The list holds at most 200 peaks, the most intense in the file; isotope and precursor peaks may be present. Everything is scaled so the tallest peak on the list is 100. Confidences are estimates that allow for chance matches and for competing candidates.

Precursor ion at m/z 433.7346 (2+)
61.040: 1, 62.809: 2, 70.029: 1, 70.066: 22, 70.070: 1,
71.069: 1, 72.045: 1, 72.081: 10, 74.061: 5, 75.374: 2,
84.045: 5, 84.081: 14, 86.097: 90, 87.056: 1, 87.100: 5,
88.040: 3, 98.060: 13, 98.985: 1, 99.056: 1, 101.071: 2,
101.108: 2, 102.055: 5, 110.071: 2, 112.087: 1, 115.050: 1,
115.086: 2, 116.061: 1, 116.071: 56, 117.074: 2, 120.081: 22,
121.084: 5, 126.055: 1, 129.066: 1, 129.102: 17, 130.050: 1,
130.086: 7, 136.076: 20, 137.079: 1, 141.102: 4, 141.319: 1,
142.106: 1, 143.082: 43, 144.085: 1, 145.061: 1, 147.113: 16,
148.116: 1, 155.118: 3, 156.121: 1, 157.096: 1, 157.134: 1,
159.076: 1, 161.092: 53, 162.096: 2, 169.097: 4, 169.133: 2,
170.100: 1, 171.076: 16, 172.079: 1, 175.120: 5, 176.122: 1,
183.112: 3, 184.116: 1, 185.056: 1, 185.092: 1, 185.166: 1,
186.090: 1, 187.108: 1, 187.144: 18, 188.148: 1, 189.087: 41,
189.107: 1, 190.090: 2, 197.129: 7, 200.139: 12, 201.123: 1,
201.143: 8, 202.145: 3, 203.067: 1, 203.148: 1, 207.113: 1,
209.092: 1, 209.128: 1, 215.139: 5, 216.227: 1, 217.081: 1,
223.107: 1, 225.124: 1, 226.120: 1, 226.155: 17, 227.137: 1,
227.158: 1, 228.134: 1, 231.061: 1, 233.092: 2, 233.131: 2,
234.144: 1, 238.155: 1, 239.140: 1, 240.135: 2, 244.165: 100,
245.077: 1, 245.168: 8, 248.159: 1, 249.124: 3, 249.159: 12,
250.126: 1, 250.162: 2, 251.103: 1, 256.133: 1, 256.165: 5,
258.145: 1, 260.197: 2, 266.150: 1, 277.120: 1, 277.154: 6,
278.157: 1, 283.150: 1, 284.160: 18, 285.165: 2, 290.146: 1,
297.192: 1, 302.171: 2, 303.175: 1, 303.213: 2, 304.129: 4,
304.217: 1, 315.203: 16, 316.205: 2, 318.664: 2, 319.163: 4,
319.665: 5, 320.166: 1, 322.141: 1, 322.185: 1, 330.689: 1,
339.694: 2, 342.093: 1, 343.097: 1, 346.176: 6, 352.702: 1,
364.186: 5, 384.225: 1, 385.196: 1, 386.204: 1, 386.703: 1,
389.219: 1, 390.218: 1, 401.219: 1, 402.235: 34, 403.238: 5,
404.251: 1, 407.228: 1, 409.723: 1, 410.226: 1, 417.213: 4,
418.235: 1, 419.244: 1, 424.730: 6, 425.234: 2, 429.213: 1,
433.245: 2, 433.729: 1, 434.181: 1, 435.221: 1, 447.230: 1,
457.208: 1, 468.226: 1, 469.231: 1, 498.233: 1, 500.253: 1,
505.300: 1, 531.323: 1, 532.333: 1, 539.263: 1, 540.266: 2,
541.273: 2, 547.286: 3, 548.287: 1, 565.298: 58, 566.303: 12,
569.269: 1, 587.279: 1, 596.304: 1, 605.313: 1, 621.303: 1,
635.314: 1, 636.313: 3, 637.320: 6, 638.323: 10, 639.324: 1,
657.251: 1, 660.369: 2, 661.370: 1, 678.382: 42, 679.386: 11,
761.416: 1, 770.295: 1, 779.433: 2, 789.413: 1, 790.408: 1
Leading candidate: STLYSAPK
Confidence: almost certain, 99%
Modifications: none
Formula: C39H63N9O13
Monoisotopic mass: 865.4545 Da
Explained intensity: 68%
Bonds covered: 7 of 7
Organism: Segatella baroniae
Order not fixed by the main ion series: none
Labelled peaks:
y2+	244.165
imm L/I	86.097
y5+	565.298
a2+	161.092
y6+	678.382
b2+	189.087
y4+	402.235
imm P	70.066
imm Y	136.076
int. TL-CO	187.144
b3-H2O+	284.160
y1-H2O+	129.102
y2-H2O+	226.155
y3+	315.203
b2-H2O+	171.076
y1+	147.113
imm K-NH3	84.081
int. LY-CO	249.159
y5+ 13C	566.303
y6+ 13C	679.386
y2+ 13C	245.168
y1-NH3+	130.086
int. TL-H2O	197.129
int. LY	277.154
prec-H2O++	424.730
int. LYS-H2O	346.176
imm T	74.061
y4+ 13C	403.238
int. TL	215.139
int. LYS	364.186
imm L/I 13C	87.100
int. AP-CO	141.102
int. AP	169.097
int. YSA-H2O	304.129
y5-H2O+	547.286
prec-H2O++ 13C	425.234
a2+ 13C	162.096
imm K	101.108
b3-H2O+ 13C	285.165
int. YS-H2O	233.092
b2+ 13C	190.090
y7+	779.433
int. LY-CO 13C	250.162
y6-H2O+	660.369
y3+ 13C	316.205
y6++	339.694
b3+	302.171
imm P 13C	71.069
imm Y 13C	137.079
int. YS	251.103
y2-H2O+ 13C	227.158
int. LYSA	435.221
y5++	283.150
int. SA	159.076
y4-H2O+	384.225
int. AP-CO 13C	142.106
int. YS-CO	223.107
y6-H2O+ 13C	661.370
y6-H2O++	330.689
int. AP 13C	170.100
int. YSA	322.141
y1+ 13C	148.116
int. TL-CO 13C	188.148
y3-H2O+	297.192
b2-H2O+ 13C	172.079
y5-H2O+ 13C	548.287
y7-H2O+	761.416
b3+ 13C	303.175
y2-NH3+	227.137
int. LY 13C	278.157

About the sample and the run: Source species: Segatella baroniae B14. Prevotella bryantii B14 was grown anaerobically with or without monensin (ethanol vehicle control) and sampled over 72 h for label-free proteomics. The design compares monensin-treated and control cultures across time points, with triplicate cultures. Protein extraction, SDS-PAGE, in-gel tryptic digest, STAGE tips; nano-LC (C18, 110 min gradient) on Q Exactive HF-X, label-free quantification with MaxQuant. The protein sample was treated with trypsin for digestion. Ions fragmented via HCD.